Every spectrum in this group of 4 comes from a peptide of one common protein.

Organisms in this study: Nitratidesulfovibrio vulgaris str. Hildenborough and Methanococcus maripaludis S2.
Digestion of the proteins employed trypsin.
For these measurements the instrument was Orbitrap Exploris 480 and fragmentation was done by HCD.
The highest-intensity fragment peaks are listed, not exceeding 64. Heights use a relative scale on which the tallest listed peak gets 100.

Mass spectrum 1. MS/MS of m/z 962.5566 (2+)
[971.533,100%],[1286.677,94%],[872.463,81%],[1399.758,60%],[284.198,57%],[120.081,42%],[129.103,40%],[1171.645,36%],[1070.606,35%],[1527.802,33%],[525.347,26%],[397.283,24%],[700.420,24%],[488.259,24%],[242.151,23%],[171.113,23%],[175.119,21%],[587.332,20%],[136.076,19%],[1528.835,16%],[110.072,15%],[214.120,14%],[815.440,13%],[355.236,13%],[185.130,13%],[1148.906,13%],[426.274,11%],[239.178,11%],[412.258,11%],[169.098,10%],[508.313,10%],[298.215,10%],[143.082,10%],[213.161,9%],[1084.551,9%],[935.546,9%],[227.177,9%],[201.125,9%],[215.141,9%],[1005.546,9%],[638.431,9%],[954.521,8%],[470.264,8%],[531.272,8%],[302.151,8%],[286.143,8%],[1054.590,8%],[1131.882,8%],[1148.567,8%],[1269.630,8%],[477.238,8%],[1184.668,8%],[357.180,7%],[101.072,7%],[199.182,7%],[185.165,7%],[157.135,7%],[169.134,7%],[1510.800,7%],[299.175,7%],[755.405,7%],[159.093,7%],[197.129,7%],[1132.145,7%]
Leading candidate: VALLQIDTVVGDIVGNAAR - 0.99
Annotated peaks: 101.072 [imm. Q], 143.082 [internal-AA], 157.135 [internal-AL-CO], 171.113 [b2], 175.119 [y1], 185.130 [internal-AL], 185.165 [internal-IV-CO], 199.182 [internal-LL-CO], 201.125 [internal-TV], 213.161 [internal-IV], 227.177 [internal-LL], 242.151 [internal-LQ], 284.198 [b3], 286.143 [internal-GDI], 298.215 [internal-ALL], 355.236 [internal-LLQ], 357.180 [internal-QID], 397.283 [b4], 426.274 [internal-ALLQ], 470.264 [internal-LQID], 488.259 [y5], 508.313 [b5-NH3], 525.347 [b5], 587.332 [y6], 638.431 [b6], 700.420 [y7], 755.405 [y15-H2O^2], 815.440 [y8], 872.463 [y9], 935.546 [b9-H2O], 954.521 [y10-NH3], 971.533 [y10], 1070.606 [y11], 1171.645 [y12], 1269.630 [y13-NH3], 1286.677 [y13], 1399.758 [y14], 1510.800 [y15-NH3], 1527.802 [y15]

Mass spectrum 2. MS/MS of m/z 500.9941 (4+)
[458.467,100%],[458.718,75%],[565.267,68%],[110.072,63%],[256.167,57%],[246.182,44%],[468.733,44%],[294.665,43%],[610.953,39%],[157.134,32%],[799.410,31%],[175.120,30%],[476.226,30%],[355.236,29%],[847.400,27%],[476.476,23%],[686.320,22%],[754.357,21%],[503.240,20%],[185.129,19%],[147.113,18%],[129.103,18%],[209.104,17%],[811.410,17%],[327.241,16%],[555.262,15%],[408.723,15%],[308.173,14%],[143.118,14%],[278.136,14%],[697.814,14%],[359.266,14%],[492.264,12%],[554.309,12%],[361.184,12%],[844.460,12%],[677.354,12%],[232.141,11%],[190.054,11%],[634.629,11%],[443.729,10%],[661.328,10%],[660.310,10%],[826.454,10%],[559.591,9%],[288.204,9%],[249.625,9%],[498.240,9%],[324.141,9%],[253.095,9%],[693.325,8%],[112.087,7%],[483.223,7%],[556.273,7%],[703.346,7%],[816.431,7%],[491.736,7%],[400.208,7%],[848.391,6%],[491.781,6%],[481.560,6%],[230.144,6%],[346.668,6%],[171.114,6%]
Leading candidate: VAHWLNERDTSHGHEGR - 0.99
Annotated peaks: 110.072 [imm. H], 112.087 [imm. R-NH3], 143.118 [a2], 171.114 [b2], 175.120 [y1], 232.141 [y2], 249.625 [y4^2], 278.136 [y5^2], 308.173 [b3], 346.668 [y6^2], 361.184 [y3], 458.467 [y15^4], 458.718 [y15^4 M+1], 476.226 [y16^4], 476.476 [y16^4 M+1], 498.240 [y4], 503.240 [y13^3], 555.262 [y5], 565.267 [y14^3], 610.953 [y15^3], 634.629 [y16^3], 697.814 [y12^2], 754.357 [y13^2], 847.400 [y14^2]

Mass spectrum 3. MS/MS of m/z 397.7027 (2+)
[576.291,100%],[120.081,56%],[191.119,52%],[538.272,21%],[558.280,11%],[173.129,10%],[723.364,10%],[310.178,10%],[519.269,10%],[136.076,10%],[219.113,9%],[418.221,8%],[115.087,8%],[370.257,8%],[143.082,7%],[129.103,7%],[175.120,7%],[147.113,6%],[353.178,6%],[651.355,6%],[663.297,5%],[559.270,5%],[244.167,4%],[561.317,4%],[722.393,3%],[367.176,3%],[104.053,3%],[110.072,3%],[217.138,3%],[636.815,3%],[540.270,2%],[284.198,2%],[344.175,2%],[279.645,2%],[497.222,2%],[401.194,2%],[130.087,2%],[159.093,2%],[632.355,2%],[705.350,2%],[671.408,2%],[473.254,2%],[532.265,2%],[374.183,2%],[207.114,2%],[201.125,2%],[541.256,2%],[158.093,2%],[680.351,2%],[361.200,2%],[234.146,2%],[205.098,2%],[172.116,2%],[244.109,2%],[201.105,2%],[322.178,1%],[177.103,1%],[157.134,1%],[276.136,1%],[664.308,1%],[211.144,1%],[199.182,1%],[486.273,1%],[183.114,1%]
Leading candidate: AFGTGWR - 0.99
Annotated peaks: 120.081 [imm. F], 158.093 [y1-NH3], 159.093 [imm. W], 175.120 [y1], 177.103 [internal-FG-CO], 191.119 [a2], 201.105 [b2-H2O], 205.098 [internal-FG], 219.113 [b2], 244.109 [internal-GW], 276.136 [b3], 279.645 [y5-H2O^2], 344.175 [y2-NH3], 353.178 [y6-H2O^2], 361.200 [y2], 401.194 [y3-NH3], 418.221 [y3], 519.269 [y4], 558.280 [y5-H2O], 559.270 [y5-NH3], 576.291 [y5], 705.350 [y6-H2O], 723.364 [y6]

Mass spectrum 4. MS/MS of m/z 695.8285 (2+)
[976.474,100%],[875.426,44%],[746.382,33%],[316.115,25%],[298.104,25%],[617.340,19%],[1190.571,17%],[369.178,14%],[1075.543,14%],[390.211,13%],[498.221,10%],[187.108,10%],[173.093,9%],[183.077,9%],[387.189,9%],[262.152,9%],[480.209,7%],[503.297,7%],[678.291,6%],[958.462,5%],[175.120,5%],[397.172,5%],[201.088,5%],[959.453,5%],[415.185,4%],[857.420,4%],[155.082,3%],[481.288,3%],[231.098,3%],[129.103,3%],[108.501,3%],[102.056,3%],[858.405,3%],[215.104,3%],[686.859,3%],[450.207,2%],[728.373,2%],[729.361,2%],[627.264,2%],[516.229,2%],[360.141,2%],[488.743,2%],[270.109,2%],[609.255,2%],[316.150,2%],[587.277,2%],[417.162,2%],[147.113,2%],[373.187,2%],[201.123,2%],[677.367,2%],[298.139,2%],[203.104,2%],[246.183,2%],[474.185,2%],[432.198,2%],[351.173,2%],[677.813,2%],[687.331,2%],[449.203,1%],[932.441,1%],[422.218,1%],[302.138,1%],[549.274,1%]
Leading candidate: EADVTEENIQSR - 0.99
Annotated peaks: 102.056 [a1], 173.093 [a2], 175.120 [y1], 183.077 [b2-H2O], 187.108 [internal-DV-CO], 201.088 [b2], 201.123 [internal-VT], 203.104 [internal-TE-CO], 215.104 [internal-DV], 231.098 [internal-TE], 262.152 [y2], 298.104 [b3-H2O], 298.139 [internal-DVT-H2O], 316.115 [b3], 316.150 [internal-DVT], 360.141 [internal-TEE], 373.187 [y3-NH3], 387.189 [a4], 390.211 [y3], 397.172 [b4-H2O], 415.185 [b4], 474.185 [internal-TEEN], 488.743 [y8^2], 498.221 [b5-H2O], 503.297 [y4], 516.229 [b5], 587.277 [y10-NH3^2], 617.340 [y5], 627.264 [b6-H2O], 728.373 [y6-H2O], 729.361 [y6-NH3], 746.382 [y6], 857.420 [y7-H2O], 858.405 [y7-NH3], 875.426 [y7], 958.462 [y8-H2O], 959.453 [y8-NH3], 976.474 [y8], 1075.543 [y9], 1190.571 [y10]

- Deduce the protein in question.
  Glutamine-dependent NAD(+) synthetase (nadE, Q72BM5, Nitratidesulfovibrio vulgaris).

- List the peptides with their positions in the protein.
  VALLQIDTVVGDIVGNAAR (3-21), EADVTEENIQSR (372-383), VAHWLNERDTSHGHEGR (438-454), AFGTGWR (543-549).

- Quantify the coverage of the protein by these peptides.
  Together they cover 55 out of 559 residues (10%).